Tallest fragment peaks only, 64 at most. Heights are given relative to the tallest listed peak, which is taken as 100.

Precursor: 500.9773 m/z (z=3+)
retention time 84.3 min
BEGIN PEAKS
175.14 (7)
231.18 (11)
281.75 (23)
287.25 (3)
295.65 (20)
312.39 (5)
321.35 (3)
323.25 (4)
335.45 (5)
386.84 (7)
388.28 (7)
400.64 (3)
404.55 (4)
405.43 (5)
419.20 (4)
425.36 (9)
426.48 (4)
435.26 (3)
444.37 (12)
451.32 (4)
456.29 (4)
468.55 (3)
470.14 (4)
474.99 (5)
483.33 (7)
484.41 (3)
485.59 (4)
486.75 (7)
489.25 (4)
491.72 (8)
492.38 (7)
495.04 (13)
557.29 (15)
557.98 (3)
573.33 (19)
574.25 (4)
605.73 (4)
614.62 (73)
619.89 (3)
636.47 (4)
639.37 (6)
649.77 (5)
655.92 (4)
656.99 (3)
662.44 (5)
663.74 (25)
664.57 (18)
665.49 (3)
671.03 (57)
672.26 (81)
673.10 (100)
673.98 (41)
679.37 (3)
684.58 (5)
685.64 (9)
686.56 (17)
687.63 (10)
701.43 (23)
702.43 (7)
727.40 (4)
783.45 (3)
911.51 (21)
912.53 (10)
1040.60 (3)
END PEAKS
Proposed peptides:
  (tmtpro)-REPLSLINVR - confident, 99%
Elemental formula: C60[13C]7H118N18[15N]2O18
Intensity explained: 37%
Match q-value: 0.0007
Protein match: Serine/threonine-protein phosphatase PGAM5, mitochondrial (PGAM5, Q96HS1)
Residues: 65-74
Neutral mass: 1499.910 Da
Ion assignments: y1 = 175.14, b1++ = 231.18, b2++ = 295.65, y3 = 388.28, b5++ = 444.37, y8++ = 456.29, y4-H2O = 483.33, b6-H2O++ = 491.72, prec-H2O+++ = 495.04, b7++ = 557.29, b2-NH3 = 573.33, b2-NH3 M+1 = 574.25, b8++ or y5 = 614.62, b9++ = 663.74, y6 = 701.43, y6 M+1 = 702.43, b4-NH3 = 783.45, y8 = 911.51, y8 M+1 = 912.53, y9 = 1040.60

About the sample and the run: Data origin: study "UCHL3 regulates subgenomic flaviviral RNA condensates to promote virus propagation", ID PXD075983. Organism of origin: Homo sapiens. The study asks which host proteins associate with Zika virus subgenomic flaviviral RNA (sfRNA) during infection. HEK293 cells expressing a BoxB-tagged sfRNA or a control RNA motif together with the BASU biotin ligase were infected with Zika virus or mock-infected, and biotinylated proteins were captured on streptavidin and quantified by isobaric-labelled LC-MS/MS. Conditions of this sample: strain: HEK293; material: streptavidin pulldown of cell lysate; extract: biotinylated proteins (BASU proximity labelling, streptavidin enrichment); mixed conditions: ZIKV sfRNA-BoxB or control RNA motif, Zika virus or mock infection. Enzymatic digestion was performed using trypsin. Instrument used: Q Exactive HF. Fragmentation used: CID. Fragment m/z values are accurate only to about 0.5.